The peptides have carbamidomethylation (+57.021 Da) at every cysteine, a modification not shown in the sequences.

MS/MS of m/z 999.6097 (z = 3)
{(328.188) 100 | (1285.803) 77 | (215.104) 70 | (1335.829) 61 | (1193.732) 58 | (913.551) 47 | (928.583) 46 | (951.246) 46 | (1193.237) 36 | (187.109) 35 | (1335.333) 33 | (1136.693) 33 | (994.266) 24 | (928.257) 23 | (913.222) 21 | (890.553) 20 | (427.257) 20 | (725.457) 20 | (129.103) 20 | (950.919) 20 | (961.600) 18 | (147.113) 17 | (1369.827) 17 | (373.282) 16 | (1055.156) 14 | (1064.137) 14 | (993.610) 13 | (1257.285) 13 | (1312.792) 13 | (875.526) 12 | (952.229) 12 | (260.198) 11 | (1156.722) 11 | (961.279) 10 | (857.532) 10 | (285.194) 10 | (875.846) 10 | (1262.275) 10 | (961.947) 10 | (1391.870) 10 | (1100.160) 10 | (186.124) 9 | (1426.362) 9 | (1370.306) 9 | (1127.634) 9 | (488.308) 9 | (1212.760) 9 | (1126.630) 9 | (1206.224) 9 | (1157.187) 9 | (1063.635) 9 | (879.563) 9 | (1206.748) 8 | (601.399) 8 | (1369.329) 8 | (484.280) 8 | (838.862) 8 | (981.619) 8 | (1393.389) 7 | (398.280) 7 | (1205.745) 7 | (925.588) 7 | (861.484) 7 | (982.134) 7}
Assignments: 147.11 y1 +K, 260.20 y2 +I, 373.28 y3 +I, 488.31 y4 +D, 601.40 y5 +I, 861.48 y7 +ME, 1126.63 y9 +KH, 981.62 y16(2+), 1055.16 y17(2+) +F, 1136.69 y18(2+) +Y, 1193.24 y19(2+) +I, 1257.29 y20(2+) +K, 1285.80 y21(2+) +G, 1335.33 y22(2+) +V, 890.55 y22(3+), 1391.87 y23(2+) +I, 215.10 b2 +DV, 328.19 b3 +I, 427.26 b4 +V, 484.28 b5 +G, 725.46 b7 +KI, 879.56 b15(2+), 1312.79 b22(2+), 1369.33 b23(2+) +I, 129.10 y1-H2O, 187.11 a2, 993.61 parent-H2O(3+), 186.12 int(GK), 285.19 int(VGK), 398.28 int(IVGK), 1127.63 y9 isotope, 1193.73 y19(2+) isotope, 1335.83 y22(2+) isotope, 1369.83 b23(2+) isotope
Likeliest peptide: DVIVGKIYFLLVRIKIKHMEIDIIK
Conf.: almost certain
Other candidates: nothing close
Modified residues: none
Formula: C143H242N34O33S
Intensity explained: 64%
Bonds covered: 16 of 24
Source protein: Vacuolar protein sorting-associated protein 26B (VPS26B, Q4G0F5)
Position in protein: 187-211
Neutral mass: 2995.807 Da

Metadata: Sample: Homo sapiens. The digest was prepared with trypsin. Fragmented by HCD.